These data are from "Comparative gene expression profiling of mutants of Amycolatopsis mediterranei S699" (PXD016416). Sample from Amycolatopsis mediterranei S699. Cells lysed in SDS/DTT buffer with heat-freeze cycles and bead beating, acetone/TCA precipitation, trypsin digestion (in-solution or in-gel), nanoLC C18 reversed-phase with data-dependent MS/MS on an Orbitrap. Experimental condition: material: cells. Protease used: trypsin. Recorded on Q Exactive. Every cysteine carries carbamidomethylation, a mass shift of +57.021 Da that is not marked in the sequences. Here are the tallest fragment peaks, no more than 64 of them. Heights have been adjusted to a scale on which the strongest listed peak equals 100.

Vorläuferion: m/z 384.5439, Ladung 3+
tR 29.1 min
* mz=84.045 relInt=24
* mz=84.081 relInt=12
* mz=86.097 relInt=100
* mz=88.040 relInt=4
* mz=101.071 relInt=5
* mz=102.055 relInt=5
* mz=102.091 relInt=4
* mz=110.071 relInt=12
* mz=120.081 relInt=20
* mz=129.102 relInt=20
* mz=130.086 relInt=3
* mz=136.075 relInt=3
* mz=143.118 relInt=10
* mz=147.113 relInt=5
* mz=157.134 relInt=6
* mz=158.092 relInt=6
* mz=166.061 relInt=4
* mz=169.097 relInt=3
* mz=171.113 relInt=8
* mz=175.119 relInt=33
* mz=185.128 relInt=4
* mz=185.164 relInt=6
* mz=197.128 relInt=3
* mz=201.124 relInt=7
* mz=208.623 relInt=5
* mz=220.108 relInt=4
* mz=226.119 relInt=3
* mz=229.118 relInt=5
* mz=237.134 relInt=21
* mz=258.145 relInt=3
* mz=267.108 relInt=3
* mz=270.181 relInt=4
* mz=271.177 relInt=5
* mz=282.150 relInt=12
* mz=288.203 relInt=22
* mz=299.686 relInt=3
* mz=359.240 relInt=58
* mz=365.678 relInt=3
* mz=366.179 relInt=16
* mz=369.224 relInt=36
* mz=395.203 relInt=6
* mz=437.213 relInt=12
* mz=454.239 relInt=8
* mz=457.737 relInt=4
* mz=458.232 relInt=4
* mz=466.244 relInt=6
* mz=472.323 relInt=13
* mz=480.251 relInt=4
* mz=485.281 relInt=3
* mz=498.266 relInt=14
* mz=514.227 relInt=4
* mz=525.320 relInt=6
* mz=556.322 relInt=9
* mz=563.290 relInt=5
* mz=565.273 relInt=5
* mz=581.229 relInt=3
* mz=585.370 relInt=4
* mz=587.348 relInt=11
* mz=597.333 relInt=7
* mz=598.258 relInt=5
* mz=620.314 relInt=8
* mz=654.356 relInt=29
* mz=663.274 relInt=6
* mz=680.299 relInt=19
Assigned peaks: immonium E-H2O at 84.045, immonium L/I at 86.097, immonium D at 88.040, immonium Q at 101.071, immonium E at 102.055, immonium H at 110.071, int LA-CO at 157.134, y1-NH3 at 158.092, y1 at 175.119, int LA at 185.128, int DL-CO at 201.124, int DL at 229.118, b2 at 237.134, int HE at 267.108, y2-NH3 at 271.177, y2 at 288.203, y3 at 359.240, b3 at 366.179, b4 at 437.213, y4 at 472.323, b9-H2O++ at 480.251, b5 at 565.273, y5 at 587.348, b6-NH3 at 663.274, b6 at 680.299
Peptide call: VHEAQDLALR
Confidence: high, 99%
PTMs: none
Chemical formula: C49H82N16O16
Precursor mass error: +0.3 ppm
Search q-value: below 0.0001
Source protein: N5-carboxyaminoimidazole ribonucleotide synthase (purK, A0A9R0NRZ5)
Precursor neutral mass: 1150.610 Da
Order taken from the database: V1-H2
Likely co-fragmented peptide: LGVEPPR [z=2] - b2 at 171.113, b3 at 270.181, y3 at 369.224, y4 at 498.266, y5 at 597.333, y6 at 654.356